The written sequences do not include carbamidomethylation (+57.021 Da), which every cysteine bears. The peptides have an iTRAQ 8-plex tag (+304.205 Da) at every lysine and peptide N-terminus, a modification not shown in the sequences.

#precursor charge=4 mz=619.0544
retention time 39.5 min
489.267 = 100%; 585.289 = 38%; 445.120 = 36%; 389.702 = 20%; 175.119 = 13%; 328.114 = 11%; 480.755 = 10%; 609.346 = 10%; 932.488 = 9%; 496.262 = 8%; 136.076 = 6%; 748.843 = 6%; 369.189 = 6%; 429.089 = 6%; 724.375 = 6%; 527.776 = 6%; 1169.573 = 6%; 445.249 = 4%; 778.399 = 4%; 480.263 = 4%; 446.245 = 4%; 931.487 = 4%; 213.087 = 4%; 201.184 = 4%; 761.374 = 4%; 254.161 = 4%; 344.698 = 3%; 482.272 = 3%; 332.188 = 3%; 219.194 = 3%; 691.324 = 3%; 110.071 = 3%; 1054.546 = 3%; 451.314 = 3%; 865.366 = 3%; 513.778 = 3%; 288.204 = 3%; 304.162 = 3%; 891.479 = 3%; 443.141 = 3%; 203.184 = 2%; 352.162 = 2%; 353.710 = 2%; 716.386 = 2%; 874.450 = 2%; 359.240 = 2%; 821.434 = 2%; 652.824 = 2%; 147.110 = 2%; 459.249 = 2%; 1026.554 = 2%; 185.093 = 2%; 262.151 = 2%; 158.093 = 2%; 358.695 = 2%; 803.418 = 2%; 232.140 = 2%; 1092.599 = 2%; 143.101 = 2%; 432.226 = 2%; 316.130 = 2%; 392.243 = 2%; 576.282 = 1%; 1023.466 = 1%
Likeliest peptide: SRDDLYDPDDPRDLPHSR
Probability correct: 99%
Other candidates: none in contention
Modified residues: only the fixed ones
Precursor mass error: -2.1 ppm
Explained intensity: 74%
Bond coverage: 13 of 17
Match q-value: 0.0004
From protein: Lipolysis-stimulated lipoprotein receptor (Lsr, Q9WU74)
Order taken from the database: R2-D3, P8-D9, P11-R12, P15-H16
Fragment annotation:
175.119,y1+
262.151,y2+
496.262,y4+
609.346,y5+
724.375,y6+
489.267,y8++
652.824,y11++
392.243,b1+
332.188,b3++
778.399,b4+
389.702,b4++
891.479,b5+
446.245,b5++
1054.546,b6+
527.776,b6++
1169.573,b7+
585.289,b7++
691.324,b9++
748.843,b10++
158.093,y1-NH3+
432.226,y7-NH3++
480.263,y8-H2O++
480.755,y8-NH3++
761.374,b4-NH3+
874.450,b5-NH3+
576.282,b7-H2O++
1026.554,a6+
185.093,int DP-CO
213.087,int DP
254.161,int PR
328.114,int DPD
369.189,int DPR
443.141,int DPDD
482.272,int PRDL
716.386,int PRDLPH
110.071,immonium H
136.076,immonium Y

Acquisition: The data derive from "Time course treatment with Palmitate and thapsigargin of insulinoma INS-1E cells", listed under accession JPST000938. The origin of the sample is Rattus rattus. Sample conditions: material: INS-1E insulinoma cells; strain: INS-1E. For digestion, trypsin was used. MS/MS on LTQ Orbitrap Velos, fragmentation by HCD.